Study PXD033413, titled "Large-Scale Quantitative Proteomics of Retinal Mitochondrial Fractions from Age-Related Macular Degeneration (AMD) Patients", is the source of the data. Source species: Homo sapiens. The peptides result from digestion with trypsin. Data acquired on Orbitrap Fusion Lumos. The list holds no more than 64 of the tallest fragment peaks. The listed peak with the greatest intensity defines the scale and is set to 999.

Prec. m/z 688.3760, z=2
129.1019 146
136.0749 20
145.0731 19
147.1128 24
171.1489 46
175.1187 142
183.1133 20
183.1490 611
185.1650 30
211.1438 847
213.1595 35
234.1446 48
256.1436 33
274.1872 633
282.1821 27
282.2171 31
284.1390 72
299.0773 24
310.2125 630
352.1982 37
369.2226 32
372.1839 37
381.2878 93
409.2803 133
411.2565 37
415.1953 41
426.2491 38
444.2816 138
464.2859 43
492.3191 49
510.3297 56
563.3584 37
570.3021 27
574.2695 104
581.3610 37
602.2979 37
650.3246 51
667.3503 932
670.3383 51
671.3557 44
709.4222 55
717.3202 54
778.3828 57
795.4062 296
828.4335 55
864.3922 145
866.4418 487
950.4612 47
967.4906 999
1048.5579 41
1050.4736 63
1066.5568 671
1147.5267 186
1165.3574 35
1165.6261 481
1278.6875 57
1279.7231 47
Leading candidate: PLVVEDKVEGYK
Reliability: 98%
Calculated mass: 1374.7395 Da | Precursor error: -1.5 ppm | Explained intensity: 35% | Cleavages seen: 5 of 11 | Neutral mass: 1374.737 Da | Peptide ends: one end was not made by the enzyme | Residues whose order the peaks leave open: E5-Y11
Assigned peaks:
y1 147.1128
y10 1165.6261
y11 1278.6875
b2 211.1438
b3 310.2125
b4 409.2803
y1-18 129.1019
y8-17 950.4612
b10-18 1048.5579
a2 183.1490
a3 282.2171
a4 381.2878
internal LV-28 185.1650
internal LV 213.1595
immonium Y 136.0749